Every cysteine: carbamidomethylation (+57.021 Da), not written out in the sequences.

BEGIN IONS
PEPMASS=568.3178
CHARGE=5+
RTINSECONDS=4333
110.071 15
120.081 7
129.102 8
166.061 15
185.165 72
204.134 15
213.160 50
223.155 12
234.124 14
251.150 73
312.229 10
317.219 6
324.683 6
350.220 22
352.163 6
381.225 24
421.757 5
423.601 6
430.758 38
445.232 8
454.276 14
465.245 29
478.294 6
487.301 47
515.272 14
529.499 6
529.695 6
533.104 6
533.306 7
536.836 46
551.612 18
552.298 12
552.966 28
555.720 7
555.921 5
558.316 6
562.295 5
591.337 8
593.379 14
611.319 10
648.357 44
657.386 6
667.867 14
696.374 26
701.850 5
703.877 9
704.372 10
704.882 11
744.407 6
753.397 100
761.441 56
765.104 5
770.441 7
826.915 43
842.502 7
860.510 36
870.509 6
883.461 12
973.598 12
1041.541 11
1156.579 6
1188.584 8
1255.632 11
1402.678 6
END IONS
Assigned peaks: {"H immonium": 110.071, "F immonium": 120.081, "y(1)-H2O": 129.102, "int(IV-CO)": 185.165, "y(2)": 204.134, "int(IV)": 213.160, "a(2)": 223.155, "b(2)": 251.150, "int(VIV)": 312.229, "y(3)": 317.219, "y(6) 2+": 324.683, "b(3)": 350.220, "int(HVD)": 352.163, "y(7) 2+": 381.225, "y(8) 2+": 430.758, "int(LGHH)": 445.232, "y(4)": 454.276, "b(4)": 465.245, "y(9) 2+": 487.301, "y(10) 2+": 536.836, "b(14) 3+": 551.612, "b(5)": 562.295, "y(5)": 591.337, "y(11) 2+": 593.379, "b(10) 2+": 611.319, "y(6)": 648.357, "b(11) 2+": 667.867, "b(12) 2+": 696.374, "b(13) 2+": 753.397, "y(7)": 761.441, "b(14) 2+": 826.915, "y(8)": 860.510, "b(15) 2+": 883.461, "y(9)": 973.598}
Possible identities:
1. LHVDPENFRLLGNM[Oxidation]IVIVLGHHLGK - confident, 99%
PTMs: oxidation on M14
Elemental formula: C129H209N37O33S
Calculated monoisotopic mass: 2836.5534 Da
Mass error: -0.3 ppm
Bond coverage: 18 of 24
Neutral mass: 2836.553 Da
Order not shown by the fragments: L1-H2, E6-L10, G24-K25

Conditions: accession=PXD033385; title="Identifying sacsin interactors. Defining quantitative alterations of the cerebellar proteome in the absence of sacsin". The study's record names Homo sapiens and Mus musculus. Conditions of this sample: strain: C57BL/6; material: cerebellum; genotype: Sacs knockout; extract: whole tissue lysate (8 M urea); method: Orbitrap Exploris 480. Enzymatic digestion was performed using trypsin. Fragment ions were generated by HCD.